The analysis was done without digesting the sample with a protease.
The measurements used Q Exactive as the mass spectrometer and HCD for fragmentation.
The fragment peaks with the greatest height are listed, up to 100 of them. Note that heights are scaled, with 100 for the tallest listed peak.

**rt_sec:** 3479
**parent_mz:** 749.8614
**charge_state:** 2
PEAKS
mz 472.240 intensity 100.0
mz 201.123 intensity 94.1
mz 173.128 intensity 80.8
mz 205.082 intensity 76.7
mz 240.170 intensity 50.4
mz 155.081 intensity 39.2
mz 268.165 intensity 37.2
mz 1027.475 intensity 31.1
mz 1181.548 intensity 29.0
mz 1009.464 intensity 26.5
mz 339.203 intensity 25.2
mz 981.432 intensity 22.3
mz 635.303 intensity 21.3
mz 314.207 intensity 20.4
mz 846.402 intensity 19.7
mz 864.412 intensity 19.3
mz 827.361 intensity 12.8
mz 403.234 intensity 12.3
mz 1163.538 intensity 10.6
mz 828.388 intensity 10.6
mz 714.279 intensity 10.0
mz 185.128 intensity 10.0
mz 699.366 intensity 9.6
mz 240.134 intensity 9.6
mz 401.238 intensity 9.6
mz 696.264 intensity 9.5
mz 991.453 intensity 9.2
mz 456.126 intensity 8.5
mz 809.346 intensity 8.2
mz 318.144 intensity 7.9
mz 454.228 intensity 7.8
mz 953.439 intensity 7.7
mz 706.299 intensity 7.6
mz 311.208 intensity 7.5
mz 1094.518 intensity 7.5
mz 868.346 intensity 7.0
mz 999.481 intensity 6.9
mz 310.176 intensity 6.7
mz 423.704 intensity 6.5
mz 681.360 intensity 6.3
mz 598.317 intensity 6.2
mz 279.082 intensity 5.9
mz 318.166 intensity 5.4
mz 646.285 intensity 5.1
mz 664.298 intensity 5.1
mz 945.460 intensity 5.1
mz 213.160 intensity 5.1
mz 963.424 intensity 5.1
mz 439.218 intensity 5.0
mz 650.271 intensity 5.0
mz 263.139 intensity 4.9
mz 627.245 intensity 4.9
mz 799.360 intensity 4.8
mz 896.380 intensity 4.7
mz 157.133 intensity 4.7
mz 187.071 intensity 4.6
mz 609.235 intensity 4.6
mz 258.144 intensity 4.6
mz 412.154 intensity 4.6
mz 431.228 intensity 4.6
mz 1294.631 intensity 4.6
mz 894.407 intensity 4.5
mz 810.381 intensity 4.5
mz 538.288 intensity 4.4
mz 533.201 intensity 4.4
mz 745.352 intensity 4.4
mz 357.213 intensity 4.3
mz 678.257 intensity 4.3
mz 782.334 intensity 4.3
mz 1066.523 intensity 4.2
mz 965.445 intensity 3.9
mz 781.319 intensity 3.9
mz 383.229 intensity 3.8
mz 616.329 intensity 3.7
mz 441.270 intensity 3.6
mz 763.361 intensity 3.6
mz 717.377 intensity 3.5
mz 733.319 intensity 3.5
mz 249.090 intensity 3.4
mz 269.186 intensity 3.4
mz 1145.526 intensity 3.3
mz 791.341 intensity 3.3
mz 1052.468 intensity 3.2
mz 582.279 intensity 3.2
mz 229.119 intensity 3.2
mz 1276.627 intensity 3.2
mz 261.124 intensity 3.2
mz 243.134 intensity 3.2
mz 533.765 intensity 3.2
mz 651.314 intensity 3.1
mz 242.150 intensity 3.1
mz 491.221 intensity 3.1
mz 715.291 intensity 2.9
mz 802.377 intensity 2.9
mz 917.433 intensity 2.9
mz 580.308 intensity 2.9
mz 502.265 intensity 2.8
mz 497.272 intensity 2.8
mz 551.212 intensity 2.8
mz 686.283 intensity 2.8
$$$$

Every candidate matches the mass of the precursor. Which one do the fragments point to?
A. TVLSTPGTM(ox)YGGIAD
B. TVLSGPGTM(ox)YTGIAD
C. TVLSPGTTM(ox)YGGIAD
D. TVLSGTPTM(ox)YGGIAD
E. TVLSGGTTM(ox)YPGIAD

Best fit: E
How many b and y ions does each candidate match? 7 for A, 7 for B, 7 for C, 7 for D and 14 for E.

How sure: very high
Fragment matches:
internal-PG 155.081
internal-IA-CO 157.133
a2+ 173.128
internal-IA 185.128
y2-H2O+ 187.071
b2+ 201.123
y2+ 205.082
internal-VL 213.160
internal-LSG-H2O 240.134
internal-GIA 242.150
internal-TM(ox) 249.090
internal-LSG 258.144
internal-YP 261.124
internal-PGI 268.165
b3+ 314.207
internal-YPG 318.144
y3+ 318.166
internal-PGIA 339.203
internal-VLSG 357.213
b4-H2O+ 383.229
b4+ 401.238
internal-TM(ox)Y 412.154
internal-YPGI 431.228
y5-H2O+ 454.228
y5+ 472.240
b6-H2O+ 497.272
b7-H2O+ 598.317
b7+ 616.329
y6+ 635.303
b8-H2O+ 699.366
b8+ 717.377
y7+ 782.334
b9-H2O+ 846.402
b9+ 864.412
a10+ 999.481
b10-H2O+ 1009.464
b10+ 1027.475
b12-H2O+ 1163.538
b12+ 1181.548
b13-H2O+ 1276.627
b13+ 1294.631